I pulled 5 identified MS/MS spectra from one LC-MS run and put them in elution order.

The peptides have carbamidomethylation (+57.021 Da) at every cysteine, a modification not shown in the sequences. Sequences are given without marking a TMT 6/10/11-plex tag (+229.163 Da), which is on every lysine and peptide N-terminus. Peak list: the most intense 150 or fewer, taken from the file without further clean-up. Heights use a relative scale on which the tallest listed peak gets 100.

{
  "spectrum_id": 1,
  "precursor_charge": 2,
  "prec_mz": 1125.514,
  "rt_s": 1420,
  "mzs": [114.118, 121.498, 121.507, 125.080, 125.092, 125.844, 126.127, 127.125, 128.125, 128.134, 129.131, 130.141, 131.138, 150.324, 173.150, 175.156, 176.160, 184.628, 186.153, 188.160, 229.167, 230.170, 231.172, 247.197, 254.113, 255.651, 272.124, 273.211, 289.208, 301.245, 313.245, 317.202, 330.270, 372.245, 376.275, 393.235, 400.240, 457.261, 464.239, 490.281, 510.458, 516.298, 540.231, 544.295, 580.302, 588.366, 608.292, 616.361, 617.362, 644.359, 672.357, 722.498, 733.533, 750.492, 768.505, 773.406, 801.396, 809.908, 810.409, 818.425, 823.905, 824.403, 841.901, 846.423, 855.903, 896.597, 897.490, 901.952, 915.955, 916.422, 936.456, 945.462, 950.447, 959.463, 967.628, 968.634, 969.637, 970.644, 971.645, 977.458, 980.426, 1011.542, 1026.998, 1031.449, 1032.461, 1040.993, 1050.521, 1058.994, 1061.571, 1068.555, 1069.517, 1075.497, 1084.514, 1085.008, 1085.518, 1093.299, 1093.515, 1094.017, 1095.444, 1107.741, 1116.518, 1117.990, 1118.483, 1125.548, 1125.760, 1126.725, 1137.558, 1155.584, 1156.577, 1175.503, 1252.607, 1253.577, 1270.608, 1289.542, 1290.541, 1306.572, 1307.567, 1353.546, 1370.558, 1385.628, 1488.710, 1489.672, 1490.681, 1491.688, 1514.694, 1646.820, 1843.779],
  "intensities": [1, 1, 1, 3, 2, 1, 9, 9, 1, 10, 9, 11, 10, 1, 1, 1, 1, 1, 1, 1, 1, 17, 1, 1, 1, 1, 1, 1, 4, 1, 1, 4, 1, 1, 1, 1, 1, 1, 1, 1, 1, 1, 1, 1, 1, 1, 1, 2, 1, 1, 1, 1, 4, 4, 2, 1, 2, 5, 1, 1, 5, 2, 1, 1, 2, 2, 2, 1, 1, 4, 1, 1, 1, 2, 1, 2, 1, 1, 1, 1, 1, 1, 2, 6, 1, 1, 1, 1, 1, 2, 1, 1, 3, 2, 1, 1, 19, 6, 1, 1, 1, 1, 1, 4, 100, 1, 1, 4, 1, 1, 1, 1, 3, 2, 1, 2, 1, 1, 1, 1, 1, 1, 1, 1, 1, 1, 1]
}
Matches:
* SM[Oxidation]GSQEDDSGNKPSSYS (almost certain, 99%)
PTMs: oxidation on M2
Stretches of unproven order: G3-S4, P13-S17
Fragment matches:
126.127: reporter ion
127.125: reporter ion
128.125: reporter ion
128.134: reporter ion
129.131: reporter ion
130.141: reporter ion
131.138: reporter ion
230.170: whole tag
231.172: whole tag isotope
289.208: a1+
317.202: b1+
400.240: b2-CH4SO+
457.261: b3-CH4SO+
464.239: b2+
540.231: y5+
544.295: b4-CH4SO+
608.292: b4+
672.357: b5-CH4SO+
801.396: b6-CH4SO+
855.903: b12++
897.490: y6+
916.422: b7-CH4SO+
980.426: b7+
1011.542: y7+
1031.449: b8-CH4SO+
1032.461: b8-CH4SO+ isotope
1068.555: y8+
1093.515: precursor-CH4SO++
1094.017: precursor-CH4SO++ isotope
1095.444: b8+
1116.518: precursor-H2O++
1118.483: b9-CH4SO+
1155.584: y9+
1175.503: b10-CH4SO+
1252.607: y10-H2O+
1253.577: y10-NH3+
1270.608: y10+
1289.542: b11-CH4SO+
1290.541: b11-CH4SO+ isotope
1353.546: b11+
1385.628: y11+
1514.694: y12+

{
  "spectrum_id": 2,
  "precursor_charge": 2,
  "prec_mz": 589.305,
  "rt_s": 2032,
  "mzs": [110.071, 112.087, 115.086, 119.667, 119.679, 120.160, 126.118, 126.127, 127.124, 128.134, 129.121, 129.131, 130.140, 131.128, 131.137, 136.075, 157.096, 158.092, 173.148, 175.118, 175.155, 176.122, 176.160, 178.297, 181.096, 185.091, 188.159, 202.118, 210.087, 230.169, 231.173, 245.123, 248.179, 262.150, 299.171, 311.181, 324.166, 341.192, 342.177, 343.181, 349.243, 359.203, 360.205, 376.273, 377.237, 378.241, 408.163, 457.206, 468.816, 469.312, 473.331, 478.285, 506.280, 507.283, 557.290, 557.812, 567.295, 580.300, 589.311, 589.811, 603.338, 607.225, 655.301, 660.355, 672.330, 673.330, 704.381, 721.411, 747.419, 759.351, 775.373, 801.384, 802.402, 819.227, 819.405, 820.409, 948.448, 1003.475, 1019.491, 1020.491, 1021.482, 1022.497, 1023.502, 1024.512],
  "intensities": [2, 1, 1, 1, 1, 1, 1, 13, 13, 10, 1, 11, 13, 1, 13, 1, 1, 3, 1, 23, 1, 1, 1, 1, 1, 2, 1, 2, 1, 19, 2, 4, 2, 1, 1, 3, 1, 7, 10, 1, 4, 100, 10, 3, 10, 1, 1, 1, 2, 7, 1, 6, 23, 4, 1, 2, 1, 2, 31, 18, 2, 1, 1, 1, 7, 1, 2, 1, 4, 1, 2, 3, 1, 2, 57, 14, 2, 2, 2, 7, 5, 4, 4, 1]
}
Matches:
* FEPTDPSR (almost certain, 99%)
PTMs: only the fixed ones
Organism: Mus musculus
Stretches of unproven order: none
Fragment matches:
112.087: imm R-NH3
126.118: reporter ion
126.127: reporter ion
127.124: reporter ion
128.134: reporter ion
129.131: reporter ion
130.140: reporter ion
131.137: reporter ion
157.096: internal PS-CO
158.092: y1-NH3+
175.118: y1+
176.122: y1+ isotope
185.091: internal PS
230.169: whole tag
231.173: whole tag isotope
245.123: y2-NH3+
262.150: y2+
341.192: y3-H2O+
342.177: y3-NH3+
343.181: y3-NH3+ isotope
349.243: a1+
359.203: y3+
360.205: y3+ isotope
377.237: b1+
378.241: b1+ isotope
457.206: y4-NH3+
478.285: a2+
506.280: b2+
507.283: b2+ isotope
580.300: precursor-H2O++
603.338: b3+
655.301: y6-NH3+
672.330: y6+
673.330: y6+ isotope
704.381: b4+
819.405: b5+
820.409: b5+ isotope

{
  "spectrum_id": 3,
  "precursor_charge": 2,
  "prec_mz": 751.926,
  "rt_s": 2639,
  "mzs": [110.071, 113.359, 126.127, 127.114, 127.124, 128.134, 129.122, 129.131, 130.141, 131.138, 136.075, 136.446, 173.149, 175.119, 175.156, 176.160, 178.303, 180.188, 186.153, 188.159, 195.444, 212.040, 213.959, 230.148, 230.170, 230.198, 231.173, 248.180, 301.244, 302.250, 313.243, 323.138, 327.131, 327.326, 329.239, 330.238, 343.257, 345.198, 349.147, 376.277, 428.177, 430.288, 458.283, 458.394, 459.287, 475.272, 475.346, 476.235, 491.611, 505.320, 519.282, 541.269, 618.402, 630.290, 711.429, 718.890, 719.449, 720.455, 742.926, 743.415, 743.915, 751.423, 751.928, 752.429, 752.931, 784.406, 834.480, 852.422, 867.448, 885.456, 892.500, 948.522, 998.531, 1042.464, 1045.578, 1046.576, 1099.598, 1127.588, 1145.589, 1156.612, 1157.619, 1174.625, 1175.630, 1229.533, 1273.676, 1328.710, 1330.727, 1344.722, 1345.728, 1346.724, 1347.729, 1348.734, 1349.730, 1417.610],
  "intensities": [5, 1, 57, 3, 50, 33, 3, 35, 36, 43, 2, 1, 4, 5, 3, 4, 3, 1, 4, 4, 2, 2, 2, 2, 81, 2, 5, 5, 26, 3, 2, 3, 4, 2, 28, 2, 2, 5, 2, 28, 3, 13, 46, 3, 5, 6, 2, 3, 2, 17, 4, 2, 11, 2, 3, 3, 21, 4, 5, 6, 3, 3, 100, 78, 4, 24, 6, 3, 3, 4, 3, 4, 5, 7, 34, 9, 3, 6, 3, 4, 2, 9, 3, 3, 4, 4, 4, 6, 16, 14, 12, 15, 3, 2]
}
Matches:
* VEPNDTLEK (almost certain, 99%)
PTMs: only the fixed ones
Organism: Mus musculus
Stretches of unproven order: none
Fragment matches:
126.127: reporter ion
127.124: reporter ion
128.134: reporter ion
129.131: reporter ion
130.141: reporter ion
131.138: reporter ion
230.170: whole tag
231.173: whole tag isotope
301.244: a1+
302.250: a1+ isotope
327.131: internal PND
329.239: b1+
376.277: y1+
428.177: internal PNDT
430.288: a2+
458.283: b2+
459.287: b2+ isotope
505.320: y2+
618.402: y3+
719.449: y4+
720.455: y4+ isotope
742.926: precursor-H2O++
743.415: precursor-NH3++
743.915: precursor-NH3++ isotope
751.928: precursor++
752.429: precursor++ isotope
752.931: precursor++ 2nd isotope
784.406: b5+
834.480: y5+
867.448: b6-H2O+
885.456: b6+
948.522: y6+
998.531: b7+
1045.578: y7+
1046.576: y7+ isotope
1127.588: b8+
1156.612: y8-H2O+
1157.619: y8-H2O+ isotope
1174.625: y8+
1175.630: y8+ isotope

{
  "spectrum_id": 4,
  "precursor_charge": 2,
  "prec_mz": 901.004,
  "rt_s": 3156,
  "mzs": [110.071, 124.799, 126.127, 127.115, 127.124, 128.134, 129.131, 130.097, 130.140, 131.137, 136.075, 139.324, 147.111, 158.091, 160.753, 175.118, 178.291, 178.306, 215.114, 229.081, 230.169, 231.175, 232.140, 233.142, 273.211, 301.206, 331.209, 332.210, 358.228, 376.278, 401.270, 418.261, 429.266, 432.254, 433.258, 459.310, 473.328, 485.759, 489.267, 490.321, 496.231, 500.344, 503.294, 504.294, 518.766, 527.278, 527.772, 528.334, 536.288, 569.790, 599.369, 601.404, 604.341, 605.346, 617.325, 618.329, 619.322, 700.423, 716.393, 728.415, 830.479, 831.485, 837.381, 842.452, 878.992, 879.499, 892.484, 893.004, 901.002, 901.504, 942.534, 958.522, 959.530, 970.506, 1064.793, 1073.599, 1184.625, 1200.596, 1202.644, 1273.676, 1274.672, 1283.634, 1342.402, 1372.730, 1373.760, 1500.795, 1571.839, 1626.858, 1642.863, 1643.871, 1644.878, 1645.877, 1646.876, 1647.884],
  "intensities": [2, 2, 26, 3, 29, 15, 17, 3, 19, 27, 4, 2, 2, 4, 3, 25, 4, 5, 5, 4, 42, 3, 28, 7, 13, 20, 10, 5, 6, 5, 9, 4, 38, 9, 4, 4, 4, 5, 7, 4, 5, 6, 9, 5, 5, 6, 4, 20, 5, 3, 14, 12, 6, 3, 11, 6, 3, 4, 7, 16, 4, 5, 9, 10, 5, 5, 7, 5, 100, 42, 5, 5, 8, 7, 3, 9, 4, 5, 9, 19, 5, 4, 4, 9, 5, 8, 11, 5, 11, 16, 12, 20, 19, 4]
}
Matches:
* AQVAENQTETLIVR (almost certain, 99%)
PTMs: only the fixed ones
Stretches of unproven order: T8-E9, T10-V13
Fragment matches:
126.127: reporter ion
127.124: reporter ion
128.134: reporter ion
129.131: reporter ion
130.140: reporter ion
131.137: reporter ion
158.091: y1-NH3+
175.118: y1+
230.169: whole tag
231.175: whole tag isotope
273.211: a1+
301.206: b1+
401.270: a2+
429.266: b2+
500.344: a3+
528.334: b3+
599.369: b4+
601.404: y5+
728.415: b5+
831.485: y7+
842.452: b6+
892.484: precursor-NH3++
901.002: precursor++
901.504: precursor++ isotope
942.534: y8-NH3+
959.530: y8+
970.506: b7+
1073.599: y9+
1184.625: y10-H2O+
1200.596: b9+
1202.644: y10+
1273.676: y11+
1274.672: y11+ isotope
1283.634: b10-H2O+
1372.730: y12+
1500.795: y13+
1626.858: b13+

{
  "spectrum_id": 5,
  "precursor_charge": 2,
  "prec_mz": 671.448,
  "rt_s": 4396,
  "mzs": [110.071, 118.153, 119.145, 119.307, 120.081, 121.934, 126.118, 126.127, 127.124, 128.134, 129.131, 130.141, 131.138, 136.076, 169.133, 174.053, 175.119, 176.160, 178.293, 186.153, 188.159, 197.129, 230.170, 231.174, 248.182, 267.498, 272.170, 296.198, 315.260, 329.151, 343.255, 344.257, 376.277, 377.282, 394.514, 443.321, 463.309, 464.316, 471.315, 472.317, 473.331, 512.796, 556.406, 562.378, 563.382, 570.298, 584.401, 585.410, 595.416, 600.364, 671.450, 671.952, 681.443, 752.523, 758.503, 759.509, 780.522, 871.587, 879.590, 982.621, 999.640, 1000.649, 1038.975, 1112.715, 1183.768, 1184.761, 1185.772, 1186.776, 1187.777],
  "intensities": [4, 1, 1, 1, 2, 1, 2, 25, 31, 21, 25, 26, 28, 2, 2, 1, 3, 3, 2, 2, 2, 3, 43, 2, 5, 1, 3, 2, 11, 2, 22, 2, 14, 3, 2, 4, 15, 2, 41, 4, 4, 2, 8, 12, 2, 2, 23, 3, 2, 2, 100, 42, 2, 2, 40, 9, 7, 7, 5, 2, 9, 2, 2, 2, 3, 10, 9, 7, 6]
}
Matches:
* IQLPVVSK (almost certain, 99%)
PTMs: only the fixed ones
Stretches of unproven order: P4-V5
Fragment matches:
126.118: reporter ion
126.127: reporter ion
127.124: reporter ion
128.134: reporter ion
129.131: reporter ion
130.141: reporter ion
131.138: reporter ion
169.133: internal PV-CO
197.129: internal PV
230.170: whole tag
231.174: whole tag isotope
296.198: internal PVV
315.260: a1+
343.255: b1+
344.257: b1+ isotope
376.277: y1+
377.282: y1+ isotope
443.321: a2+
463.309: y2+
464.316: y2+ isotope
471.315: b2+
472.317: b2+ isotope
556.406: a3+
562.378: y3+
563.382: y3+ isotope
584.401: b3+
585.410: b3+ isotope
671.450: precursor++
671.952: precursor++ isotope
752.523: a5+
758.503: y5+
759.509: y5+ isotope
780.522: b5+
871.587: y6+
879.590: b6+
982.621: y7-NH3+
999.640: y7+
1000.649: y7+ isotope

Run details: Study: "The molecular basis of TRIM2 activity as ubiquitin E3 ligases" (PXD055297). The study covers Homo sapiens and Mus musculus. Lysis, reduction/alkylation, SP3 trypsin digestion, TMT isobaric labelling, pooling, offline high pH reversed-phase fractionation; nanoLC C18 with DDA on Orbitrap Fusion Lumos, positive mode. Sample conditions: method: TMT isobaric labelling, high pH reversed-phase fractionation, nanoLC-MS/MS DDA; fraction: fraction 7. Proteolysis was carried out with trypsin. The spectra were recorded with HCD fragmentation.